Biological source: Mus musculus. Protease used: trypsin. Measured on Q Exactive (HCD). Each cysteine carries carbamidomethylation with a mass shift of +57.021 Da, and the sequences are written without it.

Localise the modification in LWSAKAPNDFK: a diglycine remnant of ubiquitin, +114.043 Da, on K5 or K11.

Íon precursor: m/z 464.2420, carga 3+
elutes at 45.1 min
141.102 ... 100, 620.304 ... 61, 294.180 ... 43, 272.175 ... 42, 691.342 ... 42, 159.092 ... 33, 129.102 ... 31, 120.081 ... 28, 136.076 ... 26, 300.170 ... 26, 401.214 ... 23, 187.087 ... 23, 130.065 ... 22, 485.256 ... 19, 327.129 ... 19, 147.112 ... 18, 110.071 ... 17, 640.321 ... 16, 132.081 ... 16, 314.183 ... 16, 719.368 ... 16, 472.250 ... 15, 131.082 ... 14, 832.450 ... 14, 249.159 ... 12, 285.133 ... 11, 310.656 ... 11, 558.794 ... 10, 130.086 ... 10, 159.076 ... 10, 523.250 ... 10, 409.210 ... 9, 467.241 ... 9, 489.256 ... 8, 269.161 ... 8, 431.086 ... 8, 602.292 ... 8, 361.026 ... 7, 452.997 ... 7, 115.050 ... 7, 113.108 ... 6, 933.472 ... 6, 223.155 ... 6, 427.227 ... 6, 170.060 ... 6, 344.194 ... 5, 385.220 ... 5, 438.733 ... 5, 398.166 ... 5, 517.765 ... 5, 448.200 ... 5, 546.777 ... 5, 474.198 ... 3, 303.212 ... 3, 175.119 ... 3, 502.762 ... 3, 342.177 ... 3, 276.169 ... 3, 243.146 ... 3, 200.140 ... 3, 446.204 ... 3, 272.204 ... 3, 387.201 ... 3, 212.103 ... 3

So it is K5: LWSAK[GG]APNDFK. K5 accounts for y(2) at 294.180, y(5) at 620.304 and y(6) at 691.342, which K11 cannot do.

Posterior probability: 0.99
Peaks accounted for:
ion	m/z
imm. F	120.081
y(1)-18	129.102
y(1)-17	130.086
y(1)	147.112
imm. W	159.092
a(2)	272.175
y(2)-18	276.169
y(2)	294.180
b(2)	300.170
y(5)^2+	310.656
int PND	327.129
b(5)-17^2+	342.177
int AK[GG]A	385.220
b(3)	387.201
int APND	398.166
int SAK[GG]	401.214
y(3)	409.210
y(7)^2+	467.241
int SAK[GG]A	472.250
int PNDF	474.198
y(8)^2+	502.762
y(4)	523.250
y(5)-18	602.292
y(5)	620.304
y(6)	691.342
y(7)	933.472